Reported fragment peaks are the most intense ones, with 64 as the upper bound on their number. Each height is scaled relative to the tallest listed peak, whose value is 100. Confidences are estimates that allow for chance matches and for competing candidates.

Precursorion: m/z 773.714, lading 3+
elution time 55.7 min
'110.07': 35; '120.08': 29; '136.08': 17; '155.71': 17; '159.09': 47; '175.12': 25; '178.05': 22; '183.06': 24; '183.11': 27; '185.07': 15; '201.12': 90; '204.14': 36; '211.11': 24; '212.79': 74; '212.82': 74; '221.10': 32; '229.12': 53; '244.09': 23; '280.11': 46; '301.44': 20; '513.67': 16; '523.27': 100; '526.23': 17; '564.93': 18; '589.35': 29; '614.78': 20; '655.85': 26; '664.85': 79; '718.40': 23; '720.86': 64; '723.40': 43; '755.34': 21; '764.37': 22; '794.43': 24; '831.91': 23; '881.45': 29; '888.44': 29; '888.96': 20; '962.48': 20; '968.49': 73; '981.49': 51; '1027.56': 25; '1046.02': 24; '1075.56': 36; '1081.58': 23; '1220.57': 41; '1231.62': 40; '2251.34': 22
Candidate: EVEWIC[+57.0215]GHQVLSSASLPNHR [99%]
Molecular formula: C100H155N31O31S
Intensity explained: 45%
Backbone bonds with an ion: 11 of 19
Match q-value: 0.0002
From protein: Sialidase 3 (Membrane sialidase), tandem duplicate 3 isoform X1 (neu3.3, A0AC58I963)
Protein positions: 87-106
Measured neutral mass: 2318.120 Da
Residues the ladder does not order: E1-V2, C6-V10, S15-L16, P17-H19
Annotation: 110.07 -> immonium H, 159.09 -> immonium W, 175.12 -> y1, 201.12 -> a2, 211.11 -> b2-H2O, 229.12 -> b2, 523.27 -> y4, 526.23 -> b4-H2O, 723.40 -> y6, 794.43 -> y7, 831.91 -> y15++, 881.45 -> y8, 888.44 -> y16++, 968.49 -> y9, 981.49 -> y17++, 1046.02 -> y18++, 1081.58 -> y10, 1220.57 -> b10-H2O

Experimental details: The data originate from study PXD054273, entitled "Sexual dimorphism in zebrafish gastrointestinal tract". Sample source (organism): Danio rerio. Experimental condition: material: gastrointestinal tract. Protein digestion was performed with trypsin. How were the spectra acquired? On Q Exactive HF, using HCD.